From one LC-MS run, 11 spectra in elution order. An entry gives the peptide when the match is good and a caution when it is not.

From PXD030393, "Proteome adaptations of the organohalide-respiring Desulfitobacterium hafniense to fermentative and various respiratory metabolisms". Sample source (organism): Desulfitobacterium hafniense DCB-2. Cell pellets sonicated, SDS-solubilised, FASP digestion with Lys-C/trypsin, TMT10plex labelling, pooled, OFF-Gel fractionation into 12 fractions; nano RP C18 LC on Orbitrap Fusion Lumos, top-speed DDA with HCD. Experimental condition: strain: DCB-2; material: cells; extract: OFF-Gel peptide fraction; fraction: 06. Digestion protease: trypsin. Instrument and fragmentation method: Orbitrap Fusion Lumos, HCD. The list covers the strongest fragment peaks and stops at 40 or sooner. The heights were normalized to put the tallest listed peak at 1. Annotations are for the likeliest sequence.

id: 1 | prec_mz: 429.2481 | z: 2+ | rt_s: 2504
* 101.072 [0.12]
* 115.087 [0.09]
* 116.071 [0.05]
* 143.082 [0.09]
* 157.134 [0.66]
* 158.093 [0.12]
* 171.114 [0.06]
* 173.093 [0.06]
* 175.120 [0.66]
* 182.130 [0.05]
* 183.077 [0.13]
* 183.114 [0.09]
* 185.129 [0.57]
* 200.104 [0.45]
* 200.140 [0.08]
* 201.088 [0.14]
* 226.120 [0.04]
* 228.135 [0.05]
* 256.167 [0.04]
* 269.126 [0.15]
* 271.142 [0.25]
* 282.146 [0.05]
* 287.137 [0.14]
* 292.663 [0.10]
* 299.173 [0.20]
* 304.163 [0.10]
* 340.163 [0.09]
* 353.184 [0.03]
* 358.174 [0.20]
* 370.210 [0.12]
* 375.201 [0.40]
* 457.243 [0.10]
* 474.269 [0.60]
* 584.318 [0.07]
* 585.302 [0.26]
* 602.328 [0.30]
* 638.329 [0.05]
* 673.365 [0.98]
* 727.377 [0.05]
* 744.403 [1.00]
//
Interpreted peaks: y1 +R at 175.120 | y2 +E at 304.163 | y3 +A at 375.201 | y4 +V at 474.269 | y5 +Q at 602.328 | y6 +A at 673.365 | y7 +A at 744.403 | b2 +IA at 185.129 | b3 +A at 256.167 | y1-NH3 at 158.093 | y2-NH3 at 287.137 | y3-NH3 at 358.174 | y4-NH3 at 457.243 | y5-H2O at 584.318 | y5-NH3 at 585.302 | y5-H2O 2+ at 292.663 | y7-NH3 at 727.377 | a2 at 157.134 | int. AA-CO at 115.087 | int. AA at 143.082 | int. VA at 171.114 | int. AE-CO at 173.093 | int. AE-H2O at 183.077 | int. AQ at 200.104 | int. QV-CO at 200.140 | int. AE at 201.088 | int. QV at 228.135 | int. AAQ at 271.142 | int. AQV at 299.173 | int. AAQV at 370.210 | imm Q at 101.072
Leading candidate: IAAQVAER [99%]
Formula: C36H64N12O12
Mass error: +5.8 ppm
Neutral mass: 856.482 Da
Residues whose order the peaks leave open: none

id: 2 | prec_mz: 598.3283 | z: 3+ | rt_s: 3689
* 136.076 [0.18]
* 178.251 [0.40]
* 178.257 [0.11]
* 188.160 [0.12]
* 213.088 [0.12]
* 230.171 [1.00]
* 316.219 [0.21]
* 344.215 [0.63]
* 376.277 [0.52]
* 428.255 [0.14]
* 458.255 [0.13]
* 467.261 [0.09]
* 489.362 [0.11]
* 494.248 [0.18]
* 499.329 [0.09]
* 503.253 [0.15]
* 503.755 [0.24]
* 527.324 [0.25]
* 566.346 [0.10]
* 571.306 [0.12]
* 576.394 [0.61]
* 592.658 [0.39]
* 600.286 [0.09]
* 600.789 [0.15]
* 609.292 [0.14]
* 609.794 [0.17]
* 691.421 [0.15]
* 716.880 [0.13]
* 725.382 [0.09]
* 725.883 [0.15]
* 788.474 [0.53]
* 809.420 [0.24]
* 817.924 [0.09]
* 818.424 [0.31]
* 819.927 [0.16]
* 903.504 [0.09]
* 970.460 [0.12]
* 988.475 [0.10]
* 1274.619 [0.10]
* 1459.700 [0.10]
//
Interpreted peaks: y1 +K(+229.16) at 376.277 | y2 +I at 489.362 | y3 +S at 576.394 | y4 +D at 691.421 | y5 +P at 788.474 | y6 +D at 903.504 | y10 2+ at 725.382 | b1 +(+229.16)-N at 344.215 | b3 +P(+15.99)N at 571.306 | b6 2+ +YRD at 503.253 | b8 2+ +PD at 609.292 | b6-NH3 at 988.475 | b6-H2O 2+ at 494.248 | b8-H2O 2+ at 600.286 | a1 at 316.219 | int. DP at 213.088 | imm Y at 136.076 | intact tag at 230.171 | b8 2+ isotope at 609.794 | y10 2+ isotope at 725.883
Leading candidate: (+229.16)-NP(+15.99)NYRDPDSIK(+229.16) [75%]
Neutral mass: 1791.963 Da

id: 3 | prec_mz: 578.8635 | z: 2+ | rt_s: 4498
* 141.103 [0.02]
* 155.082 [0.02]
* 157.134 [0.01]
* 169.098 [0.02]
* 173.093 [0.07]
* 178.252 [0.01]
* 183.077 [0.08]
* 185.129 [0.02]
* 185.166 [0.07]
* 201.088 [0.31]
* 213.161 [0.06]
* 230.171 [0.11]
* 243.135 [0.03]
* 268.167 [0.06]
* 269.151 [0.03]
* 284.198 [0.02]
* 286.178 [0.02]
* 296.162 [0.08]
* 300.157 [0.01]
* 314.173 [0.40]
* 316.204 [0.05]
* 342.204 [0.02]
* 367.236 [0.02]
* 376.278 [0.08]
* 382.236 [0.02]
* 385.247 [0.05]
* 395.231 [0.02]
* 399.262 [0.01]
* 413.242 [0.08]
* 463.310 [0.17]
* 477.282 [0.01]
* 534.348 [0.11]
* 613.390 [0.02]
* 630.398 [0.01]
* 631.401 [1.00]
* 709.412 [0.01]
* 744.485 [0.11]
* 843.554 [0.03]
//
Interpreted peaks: y1 +K(+229.16) at 376.278 | y2 +S at 463.310 | y3 +A at 534.348 | y4 +P at 631.401 | y4 2+ at 316.204 | y5 +I at 744.485 | y6 +V at 843.554 | b2 +EA at 201.088 | b3 +I at 314.173 | b4 +V at 413.242 | y4-H2O at 613.390 | b2-H2O at 183.077 | b3-H2O at 296.162 | b4-H2O at 395.231 | a2 at 173.093 | a3 at 286.178 | a4 at 385.247 | int. PA-CO at 141.103 | int. AI-CO at 157.134 | int. PA at 169.098 | int. AI at 185.129 | int. IV-CO at 185.166 | int. IV at 213.161 | int. AIV at 284.198 | intact tag at 230.171
Leading candidate: EAIVIPASK(+229.16) [99%]
Formula: C50[13C]4H94N11[15N]O15
Mass error: +5.0 ppm
Neutral mass: 1155.712 Da
Residues whose order the peaks leave open: E1-A2

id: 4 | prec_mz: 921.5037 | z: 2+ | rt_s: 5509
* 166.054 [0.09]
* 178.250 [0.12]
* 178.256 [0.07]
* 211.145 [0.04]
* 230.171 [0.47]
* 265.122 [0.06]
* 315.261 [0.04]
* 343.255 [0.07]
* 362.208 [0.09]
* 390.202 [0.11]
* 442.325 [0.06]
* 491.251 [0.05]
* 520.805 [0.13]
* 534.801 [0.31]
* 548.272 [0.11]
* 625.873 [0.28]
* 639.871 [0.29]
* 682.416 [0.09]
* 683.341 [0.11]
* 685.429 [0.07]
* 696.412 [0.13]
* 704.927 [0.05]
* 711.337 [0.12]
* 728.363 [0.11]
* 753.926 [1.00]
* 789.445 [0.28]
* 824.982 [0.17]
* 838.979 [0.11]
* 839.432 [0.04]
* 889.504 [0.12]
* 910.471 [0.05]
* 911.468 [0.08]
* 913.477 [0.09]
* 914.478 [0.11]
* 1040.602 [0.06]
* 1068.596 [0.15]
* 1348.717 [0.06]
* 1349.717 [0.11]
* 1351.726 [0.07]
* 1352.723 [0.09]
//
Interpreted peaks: y1 +M(+15.99) at 166.054 | y2 +V at 265.122 | b1 +(+229.16)-C(+57.02) at 390.202 | b2 +T at 491.251 | b3 +G at 548.272 | b4 +Y at 711.337 | b5 +K(+229.16) at 1068.596 | b7 2+ +PL at 639.871 | b8 2+ +I at 696.412 | b9 2+ +D at 753.926 | b10 2+ +A at 789.445 | b11 2+ +V at 838.979 | a1 at 362.208 | a4 at 683.341 | a5 at 1040.602 | prec-CH4SO 2+ at 889.504 | int. PL at 211.145 | intact tag at 230.171
Leading candidate: (+229.16)-C(+57.02)TGYK(+229.16)PLIDAVM(+15.99) [99%]
Formula: C76[13C]8H138N16[15N]2O23S2
Mass error: +5.2 ppm
Neutral mass: 1840.993 Da
Peptide ends: one end was not made by the enzyme
Residues whose order the peaks leave open: P6-L7

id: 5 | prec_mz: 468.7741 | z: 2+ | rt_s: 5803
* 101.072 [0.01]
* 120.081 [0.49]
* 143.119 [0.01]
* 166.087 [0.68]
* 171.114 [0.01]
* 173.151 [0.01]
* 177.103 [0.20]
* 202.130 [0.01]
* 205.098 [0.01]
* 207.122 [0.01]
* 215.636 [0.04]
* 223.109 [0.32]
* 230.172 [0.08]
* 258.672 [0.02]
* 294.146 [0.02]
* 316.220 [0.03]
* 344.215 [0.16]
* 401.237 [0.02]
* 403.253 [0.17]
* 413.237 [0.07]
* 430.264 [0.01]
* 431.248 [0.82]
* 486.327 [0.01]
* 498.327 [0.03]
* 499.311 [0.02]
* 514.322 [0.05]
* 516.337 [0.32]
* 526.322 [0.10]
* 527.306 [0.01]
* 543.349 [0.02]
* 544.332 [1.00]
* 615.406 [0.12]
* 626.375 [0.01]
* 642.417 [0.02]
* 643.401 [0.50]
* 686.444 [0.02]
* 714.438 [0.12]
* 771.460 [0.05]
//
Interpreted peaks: y1 +F at 166.087 | y2 +G at 223.109 | y3 +A at 294.146 | b1 +(+229.16)-N at 344.215 | b2 +S at 431.248 | b3 +L at 544.332 | b4 +V at 643.401 | b5 +A at 714.438 | b6 +G at 771.460 | y2-H2O at 205.098 | b2-H2O at 413.237 | b3-H2O at 526.322 | b3-NH3 at 527.306 | b4-NH3 at 626.375 | a1 at 316.220 | a2 at 403.253 | a3 at 516.337 | a4 at 615.406 | a5 at 686.444 | int. VA-CO at 143.119 | int. VA at 171.114 | imm F at 120.081 | intact tag at 230.172
Leading candidate: (+229.16)-NSLVAGF [99%]
Formula: C40[13C]4H70N9[15N]O12
Mass error: +6.1 ppm
Neutral mass: 935.534 Da
Peptide ends: one end was not made by the enzyme
Residues whose order the peaks leave open: none

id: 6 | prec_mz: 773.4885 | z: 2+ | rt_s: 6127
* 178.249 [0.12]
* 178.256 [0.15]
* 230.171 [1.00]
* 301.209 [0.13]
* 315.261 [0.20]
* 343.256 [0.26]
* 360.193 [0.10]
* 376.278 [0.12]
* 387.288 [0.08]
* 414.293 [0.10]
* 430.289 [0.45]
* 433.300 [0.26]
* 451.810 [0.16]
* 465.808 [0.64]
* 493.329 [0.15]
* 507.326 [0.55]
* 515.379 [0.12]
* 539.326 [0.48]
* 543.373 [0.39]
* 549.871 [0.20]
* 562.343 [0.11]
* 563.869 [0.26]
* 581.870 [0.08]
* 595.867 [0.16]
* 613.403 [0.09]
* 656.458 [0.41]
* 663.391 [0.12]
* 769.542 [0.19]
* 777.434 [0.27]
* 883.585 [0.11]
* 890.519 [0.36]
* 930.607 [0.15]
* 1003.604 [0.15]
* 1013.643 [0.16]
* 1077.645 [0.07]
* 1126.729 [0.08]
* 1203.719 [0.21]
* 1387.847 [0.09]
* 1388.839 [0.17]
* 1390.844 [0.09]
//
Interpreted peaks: y1 +K(+229.16) at 376.278 | y2 +G at 433.300 | y3 +E at 562.343 | y4 +T at 663.391 | y5 +N at 777.434 | y6 +L at 890.519 | y7 +I at 1003.604 | y9 +SL at 1203.719 | b1 +(+229.16)-I at 343.256 | b2 +S at 430.289 | b3 +L at 543.373 | b4 +I at 656.458 | b5 +L at 769.542 | b6 +N at 883.585 | a1 at 315.261 | a3 at 515.379 | intact tag at 230.171
Leading candidate: (+229.16)-ISLILNTEGK(+229.16) [99%]
Formula: C64[13C]8H126N14[15N]2O20
Mass error: +5.2 ppm
Neutral mass: 1544.962 Da
Peptide ends: one end was not made by the enzyme
Residues whose order the peaks leave open: none

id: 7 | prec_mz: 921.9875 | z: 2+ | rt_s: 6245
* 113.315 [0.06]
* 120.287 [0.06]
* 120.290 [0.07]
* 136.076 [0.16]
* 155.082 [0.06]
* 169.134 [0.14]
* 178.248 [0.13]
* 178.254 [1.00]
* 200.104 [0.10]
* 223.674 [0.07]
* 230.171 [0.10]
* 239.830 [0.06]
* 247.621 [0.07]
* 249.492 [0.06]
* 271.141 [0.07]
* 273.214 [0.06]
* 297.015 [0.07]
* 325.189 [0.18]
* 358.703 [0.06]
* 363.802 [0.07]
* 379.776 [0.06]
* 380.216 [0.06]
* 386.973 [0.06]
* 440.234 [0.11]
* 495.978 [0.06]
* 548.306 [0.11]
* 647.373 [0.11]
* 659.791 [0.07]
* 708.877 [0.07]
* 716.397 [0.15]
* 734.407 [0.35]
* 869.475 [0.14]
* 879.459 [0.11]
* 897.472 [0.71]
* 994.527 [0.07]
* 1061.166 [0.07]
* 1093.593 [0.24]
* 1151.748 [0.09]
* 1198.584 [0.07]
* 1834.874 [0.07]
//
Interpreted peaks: b3 +(+229.16)-FNG at 548.306 | b4 +V at 647.373 | b5 +S at 734.407 | b6 +Y at 897.472 | b7 +P at 994.527 | b8 +V at 1093.593 | b5-H2O at 716.397 | b6-H2O at 879.459 | a6 at 869.475 | int. AGA at 200.104 | int. NGV at 271.141 | int. PVQ at 325.189 | imm Y at 136.076 | intact tag at 230.171
Leading candidate: (+229.16)-FNGVSYPVQAGAAAVY [90%]
Formula: C83[13C]4H128N19[15N]O24
Mass error: +4.9 ppm
Neutral mass: 1841.960 Da
Peptide ends: one end was not made by the enzyme
Residues whose order the peaks leave open: F1-G3, Q9-Y16

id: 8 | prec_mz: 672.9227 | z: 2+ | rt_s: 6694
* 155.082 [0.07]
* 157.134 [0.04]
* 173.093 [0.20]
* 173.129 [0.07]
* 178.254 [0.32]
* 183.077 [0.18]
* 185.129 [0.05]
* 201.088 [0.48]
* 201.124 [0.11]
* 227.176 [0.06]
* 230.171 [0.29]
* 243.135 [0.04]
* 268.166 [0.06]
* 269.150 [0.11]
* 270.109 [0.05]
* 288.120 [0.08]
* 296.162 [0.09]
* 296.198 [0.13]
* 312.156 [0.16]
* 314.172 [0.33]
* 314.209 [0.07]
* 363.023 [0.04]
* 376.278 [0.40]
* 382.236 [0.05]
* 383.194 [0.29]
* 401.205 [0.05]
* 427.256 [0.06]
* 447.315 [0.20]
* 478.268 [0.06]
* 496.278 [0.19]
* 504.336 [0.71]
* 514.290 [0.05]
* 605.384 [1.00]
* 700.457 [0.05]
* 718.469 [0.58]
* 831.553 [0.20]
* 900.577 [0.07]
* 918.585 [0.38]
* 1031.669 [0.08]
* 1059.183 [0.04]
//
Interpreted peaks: y1 +K(+229.16) at 376.278 | y2 +A at 447.315 | y3 +G at 504.336 | y4 +T at 605.384 | y5 +L at 718.469 | y6 +L at 831.553 | y7 +S at 918.585 | y8 +L at 1031.669 | b2 +EA at 201.088 | b3 +L at 314.172 | b4 +L at 427.256 | b5 +S at 514.290 | y5-H2O at 700.457 | y7-H2O at 900.577 | b2-H2O at 183.077 | b3-H2O at 296.162 | b5-H2O at 496.278 | a2 at 173.093 | int. AL-CO at 157.134 | int. LS-CO at 173.129 | int. AL at 185.129 | int. LS at 201.124 | int. LL at 227.176 | int. LLS-H2O at 296.198 | int. LLS at 314.209 | intact tag at 230.171
Leading candidate: EALLSLLTGAK(+229.16) [99%]
Formula: C58[13C]4H110N13[15N]O18
Mass error: +6.0 ppm
Neutral mass: 1343.831 Da
Residues whose order the peaks leave open: E1-A2

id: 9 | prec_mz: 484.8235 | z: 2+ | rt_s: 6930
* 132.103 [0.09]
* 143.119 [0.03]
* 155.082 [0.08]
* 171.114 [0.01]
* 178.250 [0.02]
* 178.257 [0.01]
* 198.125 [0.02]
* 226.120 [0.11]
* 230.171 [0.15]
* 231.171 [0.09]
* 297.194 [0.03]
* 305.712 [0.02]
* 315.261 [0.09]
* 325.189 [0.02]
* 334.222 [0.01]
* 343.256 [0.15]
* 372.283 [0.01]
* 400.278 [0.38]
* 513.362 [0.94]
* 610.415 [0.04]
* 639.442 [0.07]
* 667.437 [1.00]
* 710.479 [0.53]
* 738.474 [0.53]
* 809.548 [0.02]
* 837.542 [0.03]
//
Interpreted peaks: y1 +L at 132.103 | y2 +V at 231.171 | b1 +(+229.16)-I at 343.256 | b2 +G at 400.278 | b3 +L at 513.362 | b4 +P at 610.415 | b5 +G at 667.437 | b6 +A at 738.474 | b7 +V at 837.542 | a1 at 315.261 | a2 at 372.283 | a5 at 639.442 | a6 at 710.479 | a7 at 809.548 | int. GL-CO at 143.119 | int. PG at 155.082 | int. GL at 171.114 | int. PGA at 226.120 | int. GLPG at 325.189 | intact tag at 230.171
Leading candidate: (+229.16)-IGLPGAVL [99%]
Formula: C43[13C]4H82N9[15N]O11
Mass error: +5.7 ppm
Neutral mass: 967.632 Da
Peptide ends: one end was not made by the enzyme
Residues whose order the peaks leave open: none

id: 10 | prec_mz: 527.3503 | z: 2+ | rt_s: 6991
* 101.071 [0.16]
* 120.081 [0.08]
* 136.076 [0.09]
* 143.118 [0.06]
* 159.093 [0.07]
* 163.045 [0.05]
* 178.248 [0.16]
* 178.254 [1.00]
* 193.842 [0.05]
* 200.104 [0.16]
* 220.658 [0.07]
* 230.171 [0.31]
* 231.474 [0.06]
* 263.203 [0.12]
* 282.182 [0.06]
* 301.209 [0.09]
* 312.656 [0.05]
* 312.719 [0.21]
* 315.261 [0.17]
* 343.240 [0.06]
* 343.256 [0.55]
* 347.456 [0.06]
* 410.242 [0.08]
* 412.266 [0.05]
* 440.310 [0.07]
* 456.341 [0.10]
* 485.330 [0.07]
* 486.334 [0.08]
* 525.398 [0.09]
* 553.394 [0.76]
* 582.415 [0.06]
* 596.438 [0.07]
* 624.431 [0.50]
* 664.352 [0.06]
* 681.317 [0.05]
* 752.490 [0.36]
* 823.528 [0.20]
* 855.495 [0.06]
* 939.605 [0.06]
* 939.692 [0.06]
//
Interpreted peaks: b1 +(+229.16)-I at 343.256 | b2 +P at 440.310 | b3 +I at 553.394 | b4 +A at 624.431 | b5 +Q at 752.490 | b6 +A at 823.528 | a1 at 315.261 | a3 at 525.398 | a4 at 596.438 | int. AQ at 200.104 | int. PIA at 282.182 | int. PIAQ at 410.242 | imm Q at 101.071 | intact tag at 230.171
Leading candidate: (+229.16)-IPIAQAVL [98%]
Formula: C47[13C]4H89N10[15N]O12
Mass error: +6.0 ppm
Neutral mass: 1052.686 Da
Peptide ends: one end was not made by the enzyme
Residues whose order the peaks leave open: V7-L8

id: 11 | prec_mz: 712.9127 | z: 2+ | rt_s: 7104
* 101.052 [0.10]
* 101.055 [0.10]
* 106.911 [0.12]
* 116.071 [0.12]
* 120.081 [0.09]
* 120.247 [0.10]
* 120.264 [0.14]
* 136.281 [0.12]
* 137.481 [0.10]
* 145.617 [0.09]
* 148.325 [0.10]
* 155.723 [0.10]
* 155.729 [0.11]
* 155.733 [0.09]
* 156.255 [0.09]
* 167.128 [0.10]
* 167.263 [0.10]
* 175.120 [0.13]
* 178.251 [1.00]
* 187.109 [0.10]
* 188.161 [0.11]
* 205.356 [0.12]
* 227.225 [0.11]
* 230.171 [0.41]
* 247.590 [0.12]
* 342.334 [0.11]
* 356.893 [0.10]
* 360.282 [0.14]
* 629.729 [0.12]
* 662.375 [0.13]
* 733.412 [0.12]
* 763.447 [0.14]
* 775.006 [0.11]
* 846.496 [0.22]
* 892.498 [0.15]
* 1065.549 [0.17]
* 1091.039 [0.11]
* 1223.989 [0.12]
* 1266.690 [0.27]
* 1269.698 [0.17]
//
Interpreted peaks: y1 +R at 175.120 | y7 at 763.447 | y8 +E at 892.498 | b3 +(+229.16)-LW(+3.99)E at 662.375 | b4 +A at 733.412 | b5 +I at 846.496 | y9-NH3 at 1065.549 | imm F at 120.081 | intact tag at 230.171
Leading candidate: (+229.16)-LW(+3.99)EAIFASVR [90%]
Formula: C64[13C]4H106N15[15N]O17
Mass error: +5.8 ppm
Neutral mass: 1423.811 Da
Residues whose order the peaks leave open: L1-W2, F6-V9